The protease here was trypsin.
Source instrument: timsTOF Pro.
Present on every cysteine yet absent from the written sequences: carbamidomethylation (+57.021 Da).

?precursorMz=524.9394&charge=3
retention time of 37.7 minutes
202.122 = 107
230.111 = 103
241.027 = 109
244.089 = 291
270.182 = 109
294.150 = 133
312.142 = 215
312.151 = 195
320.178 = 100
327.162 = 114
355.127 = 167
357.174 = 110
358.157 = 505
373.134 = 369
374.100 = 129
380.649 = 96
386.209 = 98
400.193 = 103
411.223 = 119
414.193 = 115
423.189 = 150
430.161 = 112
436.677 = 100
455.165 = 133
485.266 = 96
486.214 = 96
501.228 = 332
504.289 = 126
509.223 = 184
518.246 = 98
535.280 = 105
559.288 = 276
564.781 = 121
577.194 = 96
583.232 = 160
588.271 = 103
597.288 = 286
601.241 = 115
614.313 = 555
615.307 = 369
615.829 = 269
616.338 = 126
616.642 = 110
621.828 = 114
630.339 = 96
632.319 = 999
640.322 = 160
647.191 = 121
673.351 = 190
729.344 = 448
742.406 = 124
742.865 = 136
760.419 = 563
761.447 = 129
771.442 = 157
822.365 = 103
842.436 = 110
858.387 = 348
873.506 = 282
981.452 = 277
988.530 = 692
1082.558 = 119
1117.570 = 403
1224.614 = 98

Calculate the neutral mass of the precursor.
Taking the proton mass 1.00728 off the m/z and then multiplying by 3 gives 1571.796 Da.

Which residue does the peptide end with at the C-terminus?
Lysine, symbol K.

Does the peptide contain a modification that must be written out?
No modification to report.

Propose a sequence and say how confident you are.
VENLEDIKEQDIK [high]

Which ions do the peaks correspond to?
632.319 -> y5, 760.419 -> y6, 873.506 -> y7, 988.530 -> y8, 1117.570 -> y9, 559.288 -> y9++, 615.829 -> y10++, 485.266 -> y4-H2O, 614.313 -> y5-H2O, 742.406 -> y6-H2O, 355.127 -> EQD-H2O internal, 357.174 -> ENL internal, 358.157 -> LED internal, 373.134 -> EQD internal, 486.214 -> ENLE internal, 501.228 -> KEQD internal

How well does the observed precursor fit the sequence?
Calc. m/z 524.9420, error -5.0 ppm.

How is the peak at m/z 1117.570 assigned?
That's y9 at m/z 1117.570, in other words the last 9 residues (EDIKEQDIK), charge 1+.

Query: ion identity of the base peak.
Identity of m/z 632.319: y5 - the last 5 residues (EQDIK), charge 1+.